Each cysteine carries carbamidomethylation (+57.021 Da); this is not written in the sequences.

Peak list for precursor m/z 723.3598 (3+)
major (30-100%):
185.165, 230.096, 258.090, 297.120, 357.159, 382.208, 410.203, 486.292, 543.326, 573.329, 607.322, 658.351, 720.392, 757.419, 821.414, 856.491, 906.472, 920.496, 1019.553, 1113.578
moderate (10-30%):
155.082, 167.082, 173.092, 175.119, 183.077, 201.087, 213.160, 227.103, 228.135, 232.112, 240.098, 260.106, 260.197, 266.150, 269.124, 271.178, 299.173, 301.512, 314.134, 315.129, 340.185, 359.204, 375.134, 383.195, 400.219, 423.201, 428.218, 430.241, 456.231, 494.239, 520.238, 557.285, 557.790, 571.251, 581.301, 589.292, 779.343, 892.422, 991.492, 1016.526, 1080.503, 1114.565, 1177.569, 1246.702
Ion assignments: [(175.119, "y1"), (423.201, "y3"), (494.239, "y4"), (607.322, "y5"), (821.414, "y7"), (920.496, "y8"), (1177.569, "y10"), (589.292, "y10(2+)"), (213.160, "b2"), (892.422, "b8"), (991.492, "b9"), (359.204, "y3-64"), (430.241, "y4-64"), (543.326, "y5-64"), (658.351, "y6-64"), (757.419, "y7-64"), (856.491, "y8-64"), (1016.526, "y9-64"), (1113.578, "y10-64"), (185.165, "a2")]
Proposed peptide: VIMQDFTGVPCVVDLATM[Oxidation]R
Est. probability: 0.99
Modifications: oxidation on M18; Formula: C93H154N24O29S3; Calculated monoisotopic mass: 2167.0476 Da; Precursor error: +4.6 ppm; Intensity explained: 34%; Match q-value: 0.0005; Species: Streptomyces peucetius; Observed mass: 2167.058 Da; Residues the ladder does not order: V1-I2, M3-G8, P10-C11, V13-D14, T17-M18

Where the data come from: The origin of the sample is Streptomyces peucetius subsp. caesius. The sample was digested using trypsin. Spectra were acquired by HCD fragmentation; the instrument was Q Exactive HF.